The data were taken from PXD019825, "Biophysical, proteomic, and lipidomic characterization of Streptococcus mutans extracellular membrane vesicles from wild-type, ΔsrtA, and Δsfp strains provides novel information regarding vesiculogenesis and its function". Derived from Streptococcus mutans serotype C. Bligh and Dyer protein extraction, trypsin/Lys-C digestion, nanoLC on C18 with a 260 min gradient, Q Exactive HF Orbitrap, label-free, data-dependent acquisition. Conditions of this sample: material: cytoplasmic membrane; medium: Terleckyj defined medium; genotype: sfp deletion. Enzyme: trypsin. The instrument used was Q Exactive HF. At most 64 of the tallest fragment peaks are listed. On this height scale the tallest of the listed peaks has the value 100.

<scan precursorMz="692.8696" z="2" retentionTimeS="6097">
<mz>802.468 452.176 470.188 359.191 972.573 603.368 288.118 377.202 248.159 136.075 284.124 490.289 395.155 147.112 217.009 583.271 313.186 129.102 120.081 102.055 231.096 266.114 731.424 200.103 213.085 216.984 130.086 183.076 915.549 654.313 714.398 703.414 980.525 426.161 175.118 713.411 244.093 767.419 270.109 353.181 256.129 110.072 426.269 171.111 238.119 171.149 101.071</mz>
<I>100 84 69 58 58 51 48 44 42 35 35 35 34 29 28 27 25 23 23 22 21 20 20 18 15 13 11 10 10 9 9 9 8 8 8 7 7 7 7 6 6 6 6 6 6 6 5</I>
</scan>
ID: (-17.03)-QATEGLAQLIETK - 99%
PTMs: cyclisation to pyroglutamate on the N-terminus | Elemental formula: C60H101N15O22 | Calculated monoisotopic mass: 1383.7246 Da | Precursor error: +0.1 ppm | Share of listed intensity explained: 85% | Bonds covered: 11 of 12 | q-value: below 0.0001 | Organism: Streptococcus mutans | Observed mass: 1383.725 Da | Residues whose order the peaks leave open: Q1-A2
Peak labels: 147.11 y1+, 248.16 y2+, 377.20 y3+, 490.29 y4+, 603.37 y5+, 731.42 y6+, 802.47 y7+, 915.55 y8+, 972.57 y9+, 183.08 b2+, 284.12 b3+, 470.19 b5+, 583.27 b6+, 654.31 b7+, 129.10 y1-H2O+, 130.09 y1-NH3+, 359.19 y3-H2O+, 713.41 y6-H2O+, 714.40 y6-NH3+, 266.11 b3-H2O+, 395.16 b4-H2O+, 452.18 b5-H2O+, 256.13 a3+, 171.11 GL internal, 200.10 AQ internal, 213.09 TE-H2O internal, 231.10 TE internal, 270.11 TEG-H2O internal, 288.12 TEG internal, 313.19 LAQ internal, 426.27 LAQL internal, 101.07 imm(Q), 102.06 imm(E)